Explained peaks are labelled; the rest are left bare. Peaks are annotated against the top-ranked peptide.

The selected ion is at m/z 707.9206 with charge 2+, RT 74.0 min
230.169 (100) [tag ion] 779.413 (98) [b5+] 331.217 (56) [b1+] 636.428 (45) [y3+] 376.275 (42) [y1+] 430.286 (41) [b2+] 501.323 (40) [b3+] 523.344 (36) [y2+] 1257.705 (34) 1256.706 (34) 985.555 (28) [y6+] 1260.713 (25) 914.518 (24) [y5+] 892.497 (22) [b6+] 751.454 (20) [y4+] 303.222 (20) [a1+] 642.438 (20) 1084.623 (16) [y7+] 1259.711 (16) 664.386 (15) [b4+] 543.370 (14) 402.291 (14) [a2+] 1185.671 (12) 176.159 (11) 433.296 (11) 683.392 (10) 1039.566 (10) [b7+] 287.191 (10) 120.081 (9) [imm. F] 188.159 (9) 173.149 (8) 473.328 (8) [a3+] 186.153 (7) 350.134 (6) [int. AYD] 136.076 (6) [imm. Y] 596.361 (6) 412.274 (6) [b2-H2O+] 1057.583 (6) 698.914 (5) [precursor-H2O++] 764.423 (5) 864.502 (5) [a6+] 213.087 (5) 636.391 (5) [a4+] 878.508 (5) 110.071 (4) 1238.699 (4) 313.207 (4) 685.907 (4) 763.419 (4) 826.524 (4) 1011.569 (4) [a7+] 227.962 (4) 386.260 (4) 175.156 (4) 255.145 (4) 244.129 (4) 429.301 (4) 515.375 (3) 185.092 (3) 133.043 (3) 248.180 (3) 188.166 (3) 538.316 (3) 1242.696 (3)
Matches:
1. (+229.16)-TVAYDIFK(+229.16), near certain
Mods: a TMT 6/10/11-plex tag on the N-terminus and a TMT 6/10/11-plex tag on K8
Chemical formula: C62[13C]8H109N11[15N]2O17
Calculated mass: 1413.8273 Da
Mass error: -0.5 ppm
Bonds covered: 7 of 7
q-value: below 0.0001
Taxon: Drosophila melanogaster
Measured neutral mass: 1413.827 Da

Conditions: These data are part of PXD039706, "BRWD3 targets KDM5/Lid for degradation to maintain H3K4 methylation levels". The sample derives from Drosophila melanogaster. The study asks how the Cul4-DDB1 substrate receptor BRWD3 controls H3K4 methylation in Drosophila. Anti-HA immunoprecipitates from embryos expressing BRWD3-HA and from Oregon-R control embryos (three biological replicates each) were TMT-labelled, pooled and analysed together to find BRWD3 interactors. Experimental condition: material: embryos; time: 18-24 h after egg laying; extract: anti-HA immunoprecipitation; mixed conditions: BRWD3-HA IP and Oregon-R control IP, 3 replicates each. The proteins underwent trypsin digestion. Instrument and fragmentation method: Orbitrap Fusion, HCD.